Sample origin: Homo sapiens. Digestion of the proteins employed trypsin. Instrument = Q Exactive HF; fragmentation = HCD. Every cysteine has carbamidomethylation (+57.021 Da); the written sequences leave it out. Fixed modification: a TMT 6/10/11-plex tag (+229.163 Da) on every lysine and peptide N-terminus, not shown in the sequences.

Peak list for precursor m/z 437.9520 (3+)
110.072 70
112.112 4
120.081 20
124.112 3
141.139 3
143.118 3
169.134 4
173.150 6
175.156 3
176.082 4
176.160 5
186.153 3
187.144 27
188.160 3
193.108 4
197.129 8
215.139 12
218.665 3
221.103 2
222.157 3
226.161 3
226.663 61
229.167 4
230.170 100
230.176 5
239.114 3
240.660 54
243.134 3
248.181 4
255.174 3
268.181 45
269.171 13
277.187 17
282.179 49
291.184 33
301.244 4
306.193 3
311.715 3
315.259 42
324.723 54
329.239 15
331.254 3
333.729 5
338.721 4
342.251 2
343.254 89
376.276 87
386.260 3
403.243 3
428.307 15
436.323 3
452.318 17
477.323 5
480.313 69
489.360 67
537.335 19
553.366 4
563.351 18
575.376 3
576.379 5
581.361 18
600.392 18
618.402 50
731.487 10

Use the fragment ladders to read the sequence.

Precursor: m/z 437.9520; charge: 3+; neutral mass: 1310.834 Da.

With water plus a proton (19.018) as the starting point, the y ladder from the C-terminus reads:
y1 376.276: +357.258 = K(+229.16)
y2 489.360: +113.084 = L/I
y3 618.402: +129.042 = E
y4 731.487: +113.085 = L/I
Going from the last y ion to the whole peptide (MH+): 580.35 = residues left unassigned

Series: b; read from: N-terminus; start: a proton (1.007):
b1 343.254: +342.247 = L/I with the terminal +229.16
b2 480.313: +137.059 = H
b3 581.361: +101.048 = T

The peptide that matches is IHTLELK, with a calculated mass of 1310.833 Da. The steps do not tell L from I, so the letters chosen there are not shown by the ladders.

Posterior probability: 99%
Annotation:
m/z 376.28: y1
m/z 489.36: y2
m/z 618.40: y3
m/z 731.49: y4
m/z 343.25: b1
m/z 480.31: b2
m/z 240.66: b2++
m/z 581.36: b3
m/z 291.18: b3++
m/z 600.39: y3-H2O
m/z 563.35: b3-H2O
m/z 282.18: b3-H2O++
m/z 338.72: b4-H2O++
m/z 403.24: b5-H2O++
m/z 315.26: a1
m/z 452.32: a2
m/z 553.37: a3
m/z 187.14: int. TL-CO
m/z 197.13: int. TL-H2O
m/z 215.14: int. TL
m/z 221.10: int. HT-H2O
m/z 239.11: int. HT
m/z 243.13: int. LE
m/z 110.07: imm H
m/z 230.17: tag ion